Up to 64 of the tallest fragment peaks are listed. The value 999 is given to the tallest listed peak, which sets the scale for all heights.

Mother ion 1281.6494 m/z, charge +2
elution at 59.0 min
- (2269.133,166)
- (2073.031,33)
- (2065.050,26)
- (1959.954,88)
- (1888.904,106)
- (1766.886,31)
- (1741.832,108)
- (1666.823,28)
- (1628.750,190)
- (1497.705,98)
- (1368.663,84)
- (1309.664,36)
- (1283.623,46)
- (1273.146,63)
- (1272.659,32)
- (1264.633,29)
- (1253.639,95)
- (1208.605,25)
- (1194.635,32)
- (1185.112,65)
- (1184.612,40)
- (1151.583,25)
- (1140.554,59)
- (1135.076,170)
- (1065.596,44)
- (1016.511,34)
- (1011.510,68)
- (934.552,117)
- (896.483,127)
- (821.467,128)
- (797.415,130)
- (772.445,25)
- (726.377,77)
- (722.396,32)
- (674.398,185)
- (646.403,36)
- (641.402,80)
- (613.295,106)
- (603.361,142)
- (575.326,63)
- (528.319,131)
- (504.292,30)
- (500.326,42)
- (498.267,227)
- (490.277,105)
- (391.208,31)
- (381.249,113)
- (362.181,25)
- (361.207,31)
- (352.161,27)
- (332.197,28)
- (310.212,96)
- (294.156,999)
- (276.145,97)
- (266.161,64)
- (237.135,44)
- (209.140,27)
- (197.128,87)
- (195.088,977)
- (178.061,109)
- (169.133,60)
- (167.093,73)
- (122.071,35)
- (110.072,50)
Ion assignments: immonium H (110.072) | a2 (167.093) | internal-VP-CO (169.133) | b2 (195.088) | internal-VP (197.128) | internal-HV-CO (209.140) | internal-HV (237.135) | a3 (266.161) | b3-H2O (276.145) | b3 (294.156) | internal-PVL (310.212) | internal-LAF (332.197) | internal-DHV (352.161) | y3 (361.207) | internal-PVLA (381.249) | b4 (391.208) | b5 (490.277) | y4 (498.267) | internal-PVLAF (528.319) | b6 (603.361) | y5 (613.295) | internal-PVLAFI (641.402) | a7 (646.403) | b7 (674.398) | y6 (726.377) | y7 (797.415) | b8 (821.467) | y8 (896.483) | b9 (934.552) | y9 (1011.510) | b10 (1065.596) | y20++ (1135.076) | y10 (1140.554) | y21++ (1184.612) | y21++ isotope (1185.112) | b11 (1194.635) | b22++ (1208.605) | y11 (1253.639) | precursor-NH3++ (1273.146) | b12 (1309.664) | y12 (1368.663) | y13 (1497.705) | y14 (1628.750) | b15 (1666.823) | y15 (1741.832) | y16 (1888.904) | y17 (1959.954) | b19 (2065.050) | y18 (2073.031) | y20 (2269.133)
Assignment: GHVPVLAFIMEDLEDVALDHVDK (near certain, 99%)
Mods: none
Chemical formula: C115H180N28O36S
Precursor error: +0.3 ppm
Organism: Homo sapiens
Order not shown by the fragments: G1-H2, V21-D22

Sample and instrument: In terms of species, the sample is from Homo sapiens. The protease used was trypsin. Fragmentation | HCD.